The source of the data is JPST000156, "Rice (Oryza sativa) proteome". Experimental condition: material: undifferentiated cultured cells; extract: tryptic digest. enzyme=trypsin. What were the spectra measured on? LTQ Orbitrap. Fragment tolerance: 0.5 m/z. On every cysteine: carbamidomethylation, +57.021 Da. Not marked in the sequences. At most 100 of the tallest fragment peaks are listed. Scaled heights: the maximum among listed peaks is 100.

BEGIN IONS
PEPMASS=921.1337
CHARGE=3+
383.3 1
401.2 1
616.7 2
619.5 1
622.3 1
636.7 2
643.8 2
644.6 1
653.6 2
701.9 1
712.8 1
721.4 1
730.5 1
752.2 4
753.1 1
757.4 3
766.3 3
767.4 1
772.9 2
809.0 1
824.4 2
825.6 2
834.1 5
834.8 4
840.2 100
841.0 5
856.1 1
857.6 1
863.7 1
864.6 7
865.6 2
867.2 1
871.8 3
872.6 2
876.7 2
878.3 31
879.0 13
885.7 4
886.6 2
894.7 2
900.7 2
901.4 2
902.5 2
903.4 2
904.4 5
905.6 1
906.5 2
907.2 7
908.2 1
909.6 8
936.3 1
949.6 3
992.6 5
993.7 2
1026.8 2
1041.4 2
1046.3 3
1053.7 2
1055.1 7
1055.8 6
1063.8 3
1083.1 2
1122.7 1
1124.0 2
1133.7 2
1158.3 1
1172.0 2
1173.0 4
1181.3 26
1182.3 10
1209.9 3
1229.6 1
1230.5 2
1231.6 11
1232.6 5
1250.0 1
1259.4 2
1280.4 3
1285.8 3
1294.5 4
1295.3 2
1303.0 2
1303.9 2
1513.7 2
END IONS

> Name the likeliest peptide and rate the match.
EDRPTGPRPGGAGGPGAPAAAGPGGPPNVAR
Reliability: confident
Other contenders: none

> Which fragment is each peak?
840.2 [y29+++], 878.3 [y30+++ or y22++], 1181.3 [y28++], 1231.6 [y14+ or b13-NH3+], 909.6 [b8+], 864.6 [y9+], 1055.1 [b25++], 992.6 [y11+], 1294.5 [b30++], 885.7 [b20++], 949.6 [b22++], 766.3 [b17++], 1046.3 [b25-H2O++], 876.7 [b20-H2O++], 865.6 [y9+ M+1], 993.7 [y11+ M+1]

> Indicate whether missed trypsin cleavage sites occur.
No, none.

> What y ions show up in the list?
y9, y11, y28 and y29.

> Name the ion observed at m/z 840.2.
The signal at m/z 840.2 is annotated y29+++: the last 29 residues (RPTGPRPGGAGGPGAPAAAGPGGPPNVAR), charge 3+.